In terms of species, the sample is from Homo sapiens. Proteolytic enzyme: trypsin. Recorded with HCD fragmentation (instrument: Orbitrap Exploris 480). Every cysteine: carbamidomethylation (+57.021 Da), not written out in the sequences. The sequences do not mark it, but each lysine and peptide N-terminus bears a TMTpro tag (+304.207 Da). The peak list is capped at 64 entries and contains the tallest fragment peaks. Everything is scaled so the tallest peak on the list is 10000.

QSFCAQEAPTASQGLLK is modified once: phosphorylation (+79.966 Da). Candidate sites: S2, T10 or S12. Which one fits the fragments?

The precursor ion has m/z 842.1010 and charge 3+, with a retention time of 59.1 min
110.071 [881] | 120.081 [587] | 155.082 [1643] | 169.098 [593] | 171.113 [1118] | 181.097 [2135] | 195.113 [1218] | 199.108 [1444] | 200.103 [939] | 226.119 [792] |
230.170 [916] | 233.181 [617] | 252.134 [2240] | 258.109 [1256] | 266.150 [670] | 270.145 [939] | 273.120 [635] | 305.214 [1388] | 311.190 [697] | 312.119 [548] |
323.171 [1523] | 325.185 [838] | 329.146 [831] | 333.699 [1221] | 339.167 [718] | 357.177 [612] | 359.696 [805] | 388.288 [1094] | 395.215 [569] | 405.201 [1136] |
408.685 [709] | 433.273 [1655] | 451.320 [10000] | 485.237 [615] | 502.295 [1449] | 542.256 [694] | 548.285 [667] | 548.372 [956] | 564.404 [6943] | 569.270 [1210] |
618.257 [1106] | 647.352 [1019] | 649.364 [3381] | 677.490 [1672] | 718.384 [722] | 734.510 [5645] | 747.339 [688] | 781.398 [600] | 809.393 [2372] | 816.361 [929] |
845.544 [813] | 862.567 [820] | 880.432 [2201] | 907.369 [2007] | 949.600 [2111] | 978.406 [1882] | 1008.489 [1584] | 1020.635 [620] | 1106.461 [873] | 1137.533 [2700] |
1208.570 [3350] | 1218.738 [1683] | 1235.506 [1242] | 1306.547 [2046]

The modification must be on S2, not on T10, to fit b4 at 907.369, b5 at 978.406 and b8 at 1306.547. S2 accounts for b4 at 907.369, y6 at 949.600 and b8 at 1306.547, which S12 cannot do. Site: S2. Peptide: QS(+79.97)FCAQEAPTASQGLLK.

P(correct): 0.99
Explained peaks: F immonium = 120.081, AP internal = 169.098, GL internal = 171.113, PT-18 internal = 181.097, PT internal = 199.108, AQ internal = 200.103, APT-18 internal = 252.134, QE internal = 258.109, APT internal = 270.145, SQG internal = 273.120, intact tag = 305.214, AQE internal = 329.146, PTAS internal = 357.177, b1 = 433.273, y1 = 451.320, PTASQ internal = 485.237, b2-98 = 502.295, PTASQG internal = 542.256, y2 = 564.404, b3-98 = 649.364, y3 = 677.490, y4 = 734.510, b3 = 747.339, b4-98 = 809.393, y5-17 = 845.544, y5 = 862.567, b5-98 = 880.432, b4 = 907.369, y6 = 949.600, b5 = 978.406, b6-98 = 1008.489, y7 = 1020.635, b6 = 1106.461, b7-98 = 1137.533, b8-98 = 1208.570, y9 = 1218.738, b7 = 1235.506, b8 = 1306.547